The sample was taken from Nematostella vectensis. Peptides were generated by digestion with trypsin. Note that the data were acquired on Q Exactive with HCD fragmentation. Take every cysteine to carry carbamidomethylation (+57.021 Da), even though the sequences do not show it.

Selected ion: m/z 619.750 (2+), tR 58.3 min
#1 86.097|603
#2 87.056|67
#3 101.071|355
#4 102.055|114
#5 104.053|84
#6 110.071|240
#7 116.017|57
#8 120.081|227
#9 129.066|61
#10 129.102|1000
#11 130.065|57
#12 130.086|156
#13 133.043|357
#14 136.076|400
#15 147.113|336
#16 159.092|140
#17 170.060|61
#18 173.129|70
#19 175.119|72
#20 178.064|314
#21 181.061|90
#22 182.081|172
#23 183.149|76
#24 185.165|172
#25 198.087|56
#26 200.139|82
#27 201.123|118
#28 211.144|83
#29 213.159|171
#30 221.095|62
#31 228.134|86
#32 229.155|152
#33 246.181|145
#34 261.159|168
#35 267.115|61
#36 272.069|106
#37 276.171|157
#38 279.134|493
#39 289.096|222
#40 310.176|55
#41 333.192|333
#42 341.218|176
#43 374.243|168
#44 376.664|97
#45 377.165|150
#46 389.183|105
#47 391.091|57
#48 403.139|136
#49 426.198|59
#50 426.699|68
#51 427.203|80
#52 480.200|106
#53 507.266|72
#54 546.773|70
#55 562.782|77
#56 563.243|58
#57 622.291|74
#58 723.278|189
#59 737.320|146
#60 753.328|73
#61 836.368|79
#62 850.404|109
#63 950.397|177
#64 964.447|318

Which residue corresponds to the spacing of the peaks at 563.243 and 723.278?
The spacing comes out at 160.035. That corresponds to cysteine (C) with carbamidomethylation, residue mass 160.031.

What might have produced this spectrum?
CQNICDDWK
How sure: firm

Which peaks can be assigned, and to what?
147.113 [y_1], 333.192 [y_2], 563.243 [y_4], 723.278 [y_5], 836.368 [y_6], 950.397 [y_7], 289.096 [b_2], 403.139 [b_3], 129.102 [y_1-H2O], 130.086 [y_1-NH3], 272.069 [b_2-NH3], 133.043 [a_1], 391.091 [internal CDD], 86.097 [L/I immonium], 87.056 [N immonium], 101.071 [Q immonium], 159.092 [W immonium]

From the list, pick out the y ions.
y1, y2, y4, y5, y6 and y7.

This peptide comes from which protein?
Alpha actinin (NEMVEDRAFT_v1g206855, A7S4X0), residues 472 to 480 (other genes whose proteins hold it: 1).